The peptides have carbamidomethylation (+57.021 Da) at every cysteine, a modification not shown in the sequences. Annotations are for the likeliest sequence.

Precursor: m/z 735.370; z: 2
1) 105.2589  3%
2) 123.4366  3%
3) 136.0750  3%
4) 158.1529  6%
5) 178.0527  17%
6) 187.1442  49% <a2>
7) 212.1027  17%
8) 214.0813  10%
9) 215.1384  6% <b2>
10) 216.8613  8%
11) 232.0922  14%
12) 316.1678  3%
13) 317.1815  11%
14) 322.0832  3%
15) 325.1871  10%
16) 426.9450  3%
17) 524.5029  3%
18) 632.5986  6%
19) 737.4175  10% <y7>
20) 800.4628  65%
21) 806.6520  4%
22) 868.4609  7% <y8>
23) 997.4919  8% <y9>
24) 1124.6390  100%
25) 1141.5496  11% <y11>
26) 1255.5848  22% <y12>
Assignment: TLNGSEMASATLFK (confidence 90%)
PTMs: none; Formula: C63H104N16O22S; Theoretical neutral mass: 1468.7232 Da; Share of listed intensity explained: 28%; Cleavages seen: 5 of 13; Observed mass: 1468.725 Da; Residues the ladder does not order: T1-L2, G4-S5, A8-K14

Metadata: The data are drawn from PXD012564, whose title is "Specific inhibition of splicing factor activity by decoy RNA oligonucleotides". Taxonomy: Homo sapiens. Sample conditions: strain: HEK293; material: nuclear extract; extract: biotinylated RNA oligonucleotide pull-down. Cleavage enzyme: trypsin. Measurements were performed with Q Exactive as the instrument. These are deconvoluted peaks, so an ion of higher charge, the precursor included, can appear at its 1+ m/z.